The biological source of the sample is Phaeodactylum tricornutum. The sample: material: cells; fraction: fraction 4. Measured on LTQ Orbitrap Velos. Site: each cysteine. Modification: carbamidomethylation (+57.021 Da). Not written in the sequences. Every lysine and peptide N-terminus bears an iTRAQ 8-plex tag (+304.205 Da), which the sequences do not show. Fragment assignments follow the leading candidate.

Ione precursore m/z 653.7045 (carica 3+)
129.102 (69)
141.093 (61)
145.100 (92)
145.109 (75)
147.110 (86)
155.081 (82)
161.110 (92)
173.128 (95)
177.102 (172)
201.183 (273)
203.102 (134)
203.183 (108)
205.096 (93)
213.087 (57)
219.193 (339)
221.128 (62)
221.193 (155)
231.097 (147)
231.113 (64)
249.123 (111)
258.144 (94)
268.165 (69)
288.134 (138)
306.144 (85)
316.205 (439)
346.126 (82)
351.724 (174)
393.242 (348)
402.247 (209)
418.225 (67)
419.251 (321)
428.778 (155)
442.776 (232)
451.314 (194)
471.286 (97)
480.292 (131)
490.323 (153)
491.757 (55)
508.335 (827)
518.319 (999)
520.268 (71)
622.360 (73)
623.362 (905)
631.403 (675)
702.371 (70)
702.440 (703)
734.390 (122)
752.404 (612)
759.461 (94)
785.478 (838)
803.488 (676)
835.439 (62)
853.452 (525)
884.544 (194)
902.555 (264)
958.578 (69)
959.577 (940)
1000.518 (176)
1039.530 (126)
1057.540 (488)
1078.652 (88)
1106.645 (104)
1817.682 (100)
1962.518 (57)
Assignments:
y1	451.314
y2	508.335
y3	623.362
y4	752.404
y5	853.452
y6	1000.518
y7	1057.540
b1	419.251
b2	518.319
b3	631.403
b4	702.440
b5	803.488
b6	902.555
b7	959.577
b8	1106.645
y4-H2O	734.390
y5-H2O	835.439
y5-H2O++	418.225
y6-H2O++	491.757
y7-H2O	1039.530
y7-H2O++	520.268
b5-H2O	785.478
b6-H2O	884.544
a2	490.323
a8	1078.652
int GF-CO	177.102
int TE-CO	203.102
int GF	205.096
int TE-H2O	213.087
int FT-CO	221.128
int TE	231.097
int FT-H2O	231.113
int FT	249.123
int TVG	258.144
int GFT-H2O	288.134
int GFT	306.144
int TED	346.126
Possible identities:
* NVLATVGFTEDGK	0.99
Share of listed intensity explained: 75%
Backbone bonds with an ion: 12 of 12